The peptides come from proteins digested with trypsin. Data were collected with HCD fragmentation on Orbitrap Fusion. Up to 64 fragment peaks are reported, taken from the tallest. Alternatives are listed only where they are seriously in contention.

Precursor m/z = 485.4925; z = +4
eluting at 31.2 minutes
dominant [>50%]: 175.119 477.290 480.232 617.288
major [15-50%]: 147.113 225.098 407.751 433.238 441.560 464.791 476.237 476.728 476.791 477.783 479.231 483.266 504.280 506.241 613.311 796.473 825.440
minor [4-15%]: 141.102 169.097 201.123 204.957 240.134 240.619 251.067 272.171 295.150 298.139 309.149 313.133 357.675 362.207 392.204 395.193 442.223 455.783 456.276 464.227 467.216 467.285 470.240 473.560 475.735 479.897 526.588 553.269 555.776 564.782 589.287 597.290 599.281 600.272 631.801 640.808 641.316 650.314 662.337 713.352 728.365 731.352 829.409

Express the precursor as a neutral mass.
Multiplying (m/z − 1.00728) by 4 gives a neutral mass of 1937.941 Da.

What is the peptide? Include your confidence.
HRADHPPAEVTSHAASGAK - very strong, 99%

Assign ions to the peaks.
internal-PA-CO at 141.10, y1 at 147.11, internal-PA at 169.10, y2-NH3 at 201.12, internal-SH at 225.10, b4(2+) at 240.62, internal-PAE at 298.14, b5(2+) at 309.15, b6(2+) at 357.68, y4 at 362.21, internal-PPAE at 395.19, y5 at 433.24, y14(3+) at 441.56, b13(3+) at 479.23, b4 at 480.23, y6 at 504.28, b9(2+) at 506.24, b15(3+) at 526.59, b10(2+) at 555.78, y12(2+) at 564.78, b11-H2O(2+) at 597.29, b5-H2O at 599.28, b5-NH3 at 600.27, y13(2+) at 613.31, b5 at 617.29, b12-H2O(2+) at 640.81, y8 at 728.37, y9 at 829.41